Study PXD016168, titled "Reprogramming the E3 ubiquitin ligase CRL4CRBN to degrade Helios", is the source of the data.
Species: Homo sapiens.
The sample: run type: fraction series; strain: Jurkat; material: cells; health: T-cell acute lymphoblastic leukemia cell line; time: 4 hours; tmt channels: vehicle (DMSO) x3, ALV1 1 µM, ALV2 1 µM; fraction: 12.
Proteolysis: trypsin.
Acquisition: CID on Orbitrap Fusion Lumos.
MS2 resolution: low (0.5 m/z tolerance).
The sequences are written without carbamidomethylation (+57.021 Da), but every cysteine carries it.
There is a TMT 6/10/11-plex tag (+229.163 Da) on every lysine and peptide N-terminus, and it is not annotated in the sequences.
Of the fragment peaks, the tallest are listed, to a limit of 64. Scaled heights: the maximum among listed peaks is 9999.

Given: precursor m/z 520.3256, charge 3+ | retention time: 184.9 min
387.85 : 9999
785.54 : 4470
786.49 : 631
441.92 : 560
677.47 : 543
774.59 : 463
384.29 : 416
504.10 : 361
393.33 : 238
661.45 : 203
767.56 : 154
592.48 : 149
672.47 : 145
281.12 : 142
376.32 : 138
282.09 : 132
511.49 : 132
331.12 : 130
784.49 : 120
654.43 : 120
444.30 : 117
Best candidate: DLLTIPPGFK (highly likely, 90%)
Precursor mass error: +0.9 ppm; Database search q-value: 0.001; Protein match: Superkiller complex protein 2 (SKIC2, Q15477); Observed mass: 1557.955 Da; Order not shown by the fragments: D1-T4, P7-K10
Fragment ions: y5^2+ (387.85); b5 (785.54); b5 isotope (786.49); b6^2+ (441.92); y4 (677.47); y5 (774.59); b5-H2O^2+ (384.29); b5^2+ (393.33); b4 (672.47)